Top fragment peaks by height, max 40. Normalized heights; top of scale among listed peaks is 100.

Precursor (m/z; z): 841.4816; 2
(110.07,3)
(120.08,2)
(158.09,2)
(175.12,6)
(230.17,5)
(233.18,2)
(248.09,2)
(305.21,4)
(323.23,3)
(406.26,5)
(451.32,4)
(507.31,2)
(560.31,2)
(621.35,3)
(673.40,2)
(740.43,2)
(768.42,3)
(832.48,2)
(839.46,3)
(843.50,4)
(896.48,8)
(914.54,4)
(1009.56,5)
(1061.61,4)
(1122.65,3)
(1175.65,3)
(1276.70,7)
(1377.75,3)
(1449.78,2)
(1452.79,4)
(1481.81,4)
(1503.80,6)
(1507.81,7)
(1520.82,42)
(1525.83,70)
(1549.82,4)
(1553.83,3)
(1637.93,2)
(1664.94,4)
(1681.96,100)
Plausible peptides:
1. (tmtpro)-TTNFAGILSQGLR	firm, 99%
Chemical formula: C68[13C]7H125N19[15N]2O22; Calculated mass: 1680.9484 Da; Mass error: +0.2 ppm; Share of listed intensity explained: 51%; Cleavages seen: 9 of 12; Source protein: Poly [ADP-ribose] polymerase (PARP1, A0A9F3W0T2); Taxon: Python bivittatus
Marked peaks:
120.08 → immonium F
158.09 → y1-NH3
175.12 → y1
305.21 → intact tag
406.26 → b1
507.31 → b2
560.31 → y5
621.35 → b3
673.40 → y6
740.43 → a4
768.42 → b4
832.48 → precursor-H2O 2+
839.46 → b5
843.50 → y8
896.48 → b6
914.54 → y9
1009.56 → b7
1061.61 → y10
1122.65 → b8
1175.65 → y11
1276.70 → y12
1681.96 → precursor

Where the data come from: The sample originates from Python bivittatus. The sample: material: heart ventricle tissue; mixed: pooled feeding timepoints (TMT multiplex). Protease: trypsin. Spectra from Q Exactive HF-X. The peak lists were processed by MaxQuant, which moves fragments of known charge to their 1+ m/z.